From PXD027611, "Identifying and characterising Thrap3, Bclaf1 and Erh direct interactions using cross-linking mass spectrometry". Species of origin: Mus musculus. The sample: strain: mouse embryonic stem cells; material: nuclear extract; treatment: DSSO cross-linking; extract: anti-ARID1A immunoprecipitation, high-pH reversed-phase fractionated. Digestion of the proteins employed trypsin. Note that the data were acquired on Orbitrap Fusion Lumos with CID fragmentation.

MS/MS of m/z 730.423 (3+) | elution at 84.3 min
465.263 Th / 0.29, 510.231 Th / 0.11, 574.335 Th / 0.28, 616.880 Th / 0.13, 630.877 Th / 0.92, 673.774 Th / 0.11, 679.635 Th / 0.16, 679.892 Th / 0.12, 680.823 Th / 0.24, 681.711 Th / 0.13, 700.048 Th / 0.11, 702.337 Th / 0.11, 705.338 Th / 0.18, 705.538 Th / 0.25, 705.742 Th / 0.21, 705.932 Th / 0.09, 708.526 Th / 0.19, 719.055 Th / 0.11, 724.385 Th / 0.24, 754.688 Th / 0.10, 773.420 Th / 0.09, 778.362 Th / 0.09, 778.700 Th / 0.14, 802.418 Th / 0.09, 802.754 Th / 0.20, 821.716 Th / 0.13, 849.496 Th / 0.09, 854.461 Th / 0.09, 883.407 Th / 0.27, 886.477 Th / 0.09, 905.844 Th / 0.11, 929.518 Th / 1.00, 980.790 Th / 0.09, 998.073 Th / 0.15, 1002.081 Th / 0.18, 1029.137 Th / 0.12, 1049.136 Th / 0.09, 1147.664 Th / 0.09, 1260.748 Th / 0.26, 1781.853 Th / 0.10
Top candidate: LPPHLAVPPPGAIPPALHLNPA [uncertain, 60%]
Observed mass: 2188.247 Da
Fragment annotation: {"929.518": "y9", "630.877": "b13^2", "465.263": "y9^2", "574.335": "b12^2", "1260.748": "b13", "1002.081": "b20^2", "1147.664": "b12"}